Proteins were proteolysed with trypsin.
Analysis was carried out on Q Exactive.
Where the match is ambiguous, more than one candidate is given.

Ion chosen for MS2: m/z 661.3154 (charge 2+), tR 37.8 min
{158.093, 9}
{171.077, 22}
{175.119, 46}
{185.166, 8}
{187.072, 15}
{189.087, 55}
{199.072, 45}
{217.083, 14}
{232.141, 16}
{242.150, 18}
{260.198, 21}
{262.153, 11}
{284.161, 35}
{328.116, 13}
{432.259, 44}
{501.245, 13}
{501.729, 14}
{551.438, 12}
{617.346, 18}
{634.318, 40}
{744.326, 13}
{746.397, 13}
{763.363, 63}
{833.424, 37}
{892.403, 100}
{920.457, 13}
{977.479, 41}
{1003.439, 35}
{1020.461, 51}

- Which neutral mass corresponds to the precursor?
  Subtract 1.00728 from the m/z and multiply the result by 2: 1320.616 Da.

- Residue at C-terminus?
  Arginine, R.

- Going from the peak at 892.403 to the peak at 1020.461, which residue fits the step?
  The match is glutamine (Q): gap 128.058, residue mass 128.059.

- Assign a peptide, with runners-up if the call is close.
  STIQEESDGSLR (confidence 0.99)

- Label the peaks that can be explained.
  158.093 (y1-NH3), 171.077 (b2-H2O), 175.119 (y1), 189.087 (b2), 199.072 (ES-H2O internal), 217.083 (ES internal), 242.150 (IQ internal), 284.161 (b3-H2O), 432.259 (y4), 501.729 (y9-H2O 2+), 634.318 (y6), 763.363 (y7), 892.403 (y8), 1003.439 (y9-NH3), 1020.461 (y9)

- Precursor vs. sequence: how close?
  Referenced to the computed m/z of 661.3151, the error is +0.4 ppm.

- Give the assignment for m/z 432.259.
  m/z 432.259, ion y4, the last 4 residues (GSLR), charge 1+.

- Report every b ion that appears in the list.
  b2.